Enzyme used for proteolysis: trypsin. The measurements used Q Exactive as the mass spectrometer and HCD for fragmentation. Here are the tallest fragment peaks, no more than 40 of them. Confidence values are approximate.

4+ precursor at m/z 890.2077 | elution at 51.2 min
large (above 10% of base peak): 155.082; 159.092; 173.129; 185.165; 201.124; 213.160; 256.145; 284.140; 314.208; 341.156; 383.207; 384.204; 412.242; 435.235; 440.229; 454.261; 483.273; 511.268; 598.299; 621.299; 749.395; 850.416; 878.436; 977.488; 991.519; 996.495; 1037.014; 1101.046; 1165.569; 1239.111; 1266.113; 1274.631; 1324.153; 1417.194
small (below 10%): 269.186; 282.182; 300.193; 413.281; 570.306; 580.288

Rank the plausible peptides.
SIIVSAGPWVAFEQSNFRGEMFILEKGEYPR (confidence 0.99)

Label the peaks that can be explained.
ion	m/z
y3+	435.24
y5+	621.30
y6+	749.40
y7+	878.44
y8+	991.52
y17++	1037.01
y18++	1101.05
y19++	1165.57
y20++	1239.11
y21++	1274.63
y22++	1324.15
y23++	1417.19
y24+++	977.49
y25+++	996.50
b2+	201.12
b3+	314.21
b4+	413.28
y21-NH3++	1266.11
a2+	173.13
int(GP)	155.08
int(IV-CO)	185.17
int(IV)	213.16
int(PW-CO)	256.15
int(IVS-H2O)	282.18
int(PW)	284.14
int(IVS)	300.19
int(PWV)	383.21
int(GPWV)	440.23
W immonium	159.09

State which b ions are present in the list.
b2, b3 and b4.

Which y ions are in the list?
y3, y5, y6, y7, y8, y17, y18, y19, y20, y21, y22, y23, y24 and y25.

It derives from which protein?
Beta-crystallin B1 (CRYBB1, P53674), residues 93 to 123.